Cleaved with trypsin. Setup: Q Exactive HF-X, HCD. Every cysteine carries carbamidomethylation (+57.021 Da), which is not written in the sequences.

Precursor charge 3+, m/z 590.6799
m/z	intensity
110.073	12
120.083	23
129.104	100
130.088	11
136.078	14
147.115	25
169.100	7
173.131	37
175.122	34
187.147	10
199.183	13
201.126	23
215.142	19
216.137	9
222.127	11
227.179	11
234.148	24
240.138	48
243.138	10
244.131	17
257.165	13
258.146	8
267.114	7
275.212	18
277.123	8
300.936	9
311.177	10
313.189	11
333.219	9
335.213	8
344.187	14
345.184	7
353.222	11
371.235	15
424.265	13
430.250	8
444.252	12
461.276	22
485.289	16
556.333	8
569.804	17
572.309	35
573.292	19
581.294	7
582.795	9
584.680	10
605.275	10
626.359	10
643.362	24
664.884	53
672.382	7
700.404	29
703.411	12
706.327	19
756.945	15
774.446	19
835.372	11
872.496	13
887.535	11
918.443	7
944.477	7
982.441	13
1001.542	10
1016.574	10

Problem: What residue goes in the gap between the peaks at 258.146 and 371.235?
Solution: The residue mass of leucine or isoleucine (L/I) is 113.084, which matches the gap of 113.089.

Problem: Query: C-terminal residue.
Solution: K, that is, lysine.

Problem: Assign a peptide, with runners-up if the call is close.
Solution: EKIAPSKELAQEIVSK
Reliability: 0.99

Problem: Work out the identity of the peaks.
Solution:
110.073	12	?
120.083	23	?
129.104	100	y_1-H2O
130.088	11	y_1-NH3
136.078	14	?
147.115	25	y_1
169.100	7	?
173.131	37	?
175.122	34	?
187.147	10	?
199.183	13	?
201.126	23	?
215.142	19	y_4-NH3²⁺
216.137	9	y_2-H2O
222.127	11	?
227.179	11	?
234.148	24	y_2
240.138	48	b_2-H2O
243.138	10	?
244.131	17	?
257.165	13	?
258.146	8	b_2
267.114	7	?
275.212	18	?
277.123	8	?
300.936	9	?
311.177	10	?
313.189	11	int PSK
333.219	9	y_3
335.213	8	?
344.187	14	?
345.184	7	int SKE
353.222	11	b_3-H2O
371.235	15	b_3
424.265	13	b_4-H2O
430.250	8	?
444.252	12	?
461.276	22	?
485.289	16	?
556.333	8	?
569.804	17	?
572.309	35	?
573.292	19	?
581.294	7	?
582.795	9	?
584.680	10	precursor-H2O³⁺
605.275	10	?
626.359	10	b_6
643.362	24	?
664.884	53	y_12²⁺
672.382	7	?
700.404	29	y_13²⁺
703.411	12	y_6
706.327	19	?
756.945	15	y_14²⁺
774.446	19	y_7
835.372	11	?
872.496	13	?
887.535	11	y_8
918.443	7	?
944.477	7	?
982.441	13	?
1001.542	10	?
1016.574	10	y_9

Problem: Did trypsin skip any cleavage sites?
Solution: 2 in total, after K2 and K7.